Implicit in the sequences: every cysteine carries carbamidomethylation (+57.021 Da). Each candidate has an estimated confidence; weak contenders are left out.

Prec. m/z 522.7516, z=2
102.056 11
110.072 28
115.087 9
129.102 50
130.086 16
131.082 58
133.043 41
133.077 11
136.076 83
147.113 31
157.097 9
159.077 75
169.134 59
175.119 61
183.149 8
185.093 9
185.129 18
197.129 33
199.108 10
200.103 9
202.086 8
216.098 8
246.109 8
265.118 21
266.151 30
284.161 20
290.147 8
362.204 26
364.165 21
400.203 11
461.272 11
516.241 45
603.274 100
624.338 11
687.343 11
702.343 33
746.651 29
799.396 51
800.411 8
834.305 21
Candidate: TGSPVSPEDR - very high
Precursor mass error: +0.3 ppm; Explained intensity: 56%; Cleavages seen: 7 of 9; Order taken from the database: T1-G2, P7-E8
Annotation:
| m/z | ion |
|---|---|
| 603.274 | y5 |
| 159.077 | b2 |
| 175.119 | y1 |
| 169.134 | internal PV-CO |
| 131.082 | a2 |
| 799.396 | y7 |
| 516.241 | y4 |
| 197.129 | internal PV |
| 702.343 | y6 |
| 266.151 | internal SPV-H2O |
| 284.161 | internal SPV |
| 102.056 | immonium E |
| 400.203 | y7++ |
| 157.097 | internal SP-CO |
| 185.093 | internal SP |
| 246.109 | b3 |
| 290.147 | y2 |

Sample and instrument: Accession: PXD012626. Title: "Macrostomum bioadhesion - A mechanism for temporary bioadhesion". The origin of the sample is Macrostomum lignano. The study identifies the proteins behind temporary adhesion in the flatworm Macrostomum lignano. Adhesive footprints from intact and tail-amputated worms, deglycosylated tail tissue, and lectin PNA pull-downs with blocked-lectin controls were analysed by LC-MS/MS after digestion with different proteases. Experimental condition: strain: DV1; material: tail tissue; extract: deglycosylated. The peptides result from digestion with trypsin. Mass spectrometer Q Exactive, fragmentation HCD.